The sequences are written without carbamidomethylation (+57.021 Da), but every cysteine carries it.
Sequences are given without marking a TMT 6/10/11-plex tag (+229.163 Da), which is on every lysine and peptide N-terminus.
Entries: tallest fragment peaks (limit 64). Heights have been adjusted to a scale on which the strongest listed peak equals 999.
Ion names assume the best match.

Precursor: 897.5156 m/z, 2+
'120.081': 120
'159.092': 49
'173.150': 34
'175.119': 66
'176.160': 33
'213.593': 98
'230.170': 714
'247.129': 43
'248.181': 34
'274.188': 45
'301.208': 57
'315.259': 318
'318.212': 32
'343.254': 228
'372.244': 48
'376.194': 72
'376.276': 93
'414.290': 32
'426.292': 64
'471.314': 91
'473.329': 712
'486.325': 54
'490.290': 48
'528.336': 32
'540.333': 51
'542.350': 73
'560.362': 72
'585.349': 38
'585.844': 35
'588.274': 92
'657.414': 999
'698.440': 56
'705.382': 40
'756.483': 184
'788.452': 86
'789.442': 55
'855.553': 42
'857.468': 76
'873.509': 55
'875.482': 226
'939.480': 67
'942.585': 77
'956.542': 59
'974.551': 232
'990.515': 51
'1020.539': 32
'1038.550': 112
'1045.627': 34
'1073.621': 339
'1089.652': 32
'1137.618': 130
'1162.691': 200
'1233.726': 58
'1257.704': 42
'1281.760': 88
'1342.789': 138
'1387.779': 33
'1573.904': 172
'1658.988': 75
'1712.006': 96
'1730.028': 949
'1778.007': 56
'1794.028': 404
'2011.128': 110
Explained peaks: 376.276 is y1+ +K, 473.329 is y2+ +P, 560.362 is y3+ +S, 657.414 is y4+ +P, 756.483 is y5+ +V, 855.553 is y6+ +V, 942.585 is y7+ +S, 1089.652 is y8+ +F, 343.254 is b1+ +I, 490.290 is b2+ +M(ox), 705.382 is b4+ +NT, 939.480 is b6+ +FS, 1038.550 is b7+ +V, 1137.618 is b8+ +V, 542.350 is y3-H2O+, 1387.779 is y11-CH4SO+, 426.292 is b2-CH4SO+, 540.333 is b3-CH4SO+, 788.452 is b5-CH4SO+, 875.482 is b6-CH4SO+, 974.551 is b7-CH4SO+, 1020.539 is b7-H2O+, 1073.621 is b8-CH4SO+, 1257.704 is b10-CH4SO+, 315.259 is a1+, 1794.028 is precursor+, 120.081 is immonium F, 230.170 is tag ion
Peptide call: IM(ox)NTFSVVPSPK
Est. probability: 0.99
Elemental formula: C76[13C]8H138N16[15N]2O22S | Calculated mass: 1793.0163 Da | Precursor error: +0.2 ppm | Bond coverage: 10 of 11 | Precursor neutral mass: 1793.017 Da

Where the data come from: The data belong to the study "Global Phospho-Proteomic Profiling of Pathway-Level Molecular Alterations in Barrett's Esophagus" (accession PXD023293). Sample source (organism): Homo sapiens. Conditions of this sample: material: esophageal biopsy; multiplexed: Barrett's esophagus, paired adjacent normal and non-Barrett's control biopsies. The protease here was trypsin. Data acquired on Q Exactive HF-X. Fragment peaks have been charge-reduced to 1+ wherever their charge could be determined.